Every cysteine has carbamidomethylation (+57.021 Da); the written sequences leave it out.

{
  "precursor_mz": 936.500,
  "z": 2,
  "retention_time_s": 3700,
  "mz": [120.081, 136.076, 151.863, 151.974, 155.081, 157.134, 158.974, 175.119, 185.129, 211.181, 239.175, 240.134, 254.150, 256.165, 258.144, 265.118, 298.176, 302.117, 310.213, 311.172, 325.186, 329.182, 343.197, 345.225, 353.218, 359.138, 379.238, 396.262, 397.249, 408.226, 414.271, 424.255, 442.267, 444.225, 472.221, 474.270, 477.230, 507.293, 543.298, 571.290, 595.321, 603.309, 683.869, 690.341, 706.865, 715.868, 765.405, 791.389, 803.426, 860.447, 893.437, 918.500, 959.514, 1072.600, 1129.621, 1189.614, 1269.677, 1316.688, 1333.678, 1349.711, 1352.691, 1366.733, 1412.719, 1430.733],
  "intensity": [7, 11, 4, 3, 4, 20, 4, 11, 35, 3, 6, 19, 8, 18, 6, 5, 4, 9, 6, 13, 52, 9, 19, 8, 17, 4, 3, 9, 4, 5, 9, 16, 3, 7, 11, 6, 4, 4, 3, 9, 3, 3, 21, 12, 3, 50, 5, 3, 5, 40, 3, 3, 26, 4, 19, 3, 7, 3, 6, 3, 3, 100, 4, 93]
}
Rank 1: ALASVPGM[+15.9949]GLVGLSEEGIR
Estimated confidence: 99%
Alternatives: n/a
Mods: oxidation on M8
Molecular formula: C80H138N22O27S
Explained intensity: 81%
Matched peaks: 155.081 PG internal; 157.134 a2; 175.119 y1; 185.129 b2; 240.134 ASV-H2O internal; 254.150 VPG internal; 256.165 b3; 258.144 ASV internal; 302.117 PGM[+15.9949] internal; 325.186 b4-H2O; 343.197 b4; 345.225 y3; 359.138 PGM[+15.9949]G internal; 414.271 a5; 424.255 b5-H2O; 442.267 b5; 472.221 PGM[+15.9949]GL internal; 474.270 y4; 571.290 PGM[+15.9949]GLV internal; 603.309 y5; 683.869 y14-CH4SO++; 690.341 y6; 706.865 y14-H2O++; 715.868 y14++; 765.405 y15++; 803.426 y7; 860.447 y8; 959.514 y9; 1072.600 y10; 1129.621 y11; 1269.677 b14; 1333.678 y13; 1366.733 y14-CH4SO; 1412.719 y14-H2O; 1430.733 y14

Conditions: Enzyme: trypsin. Note that the data were acquired on Orbitrap Exploris 480 with HCD fragmentation.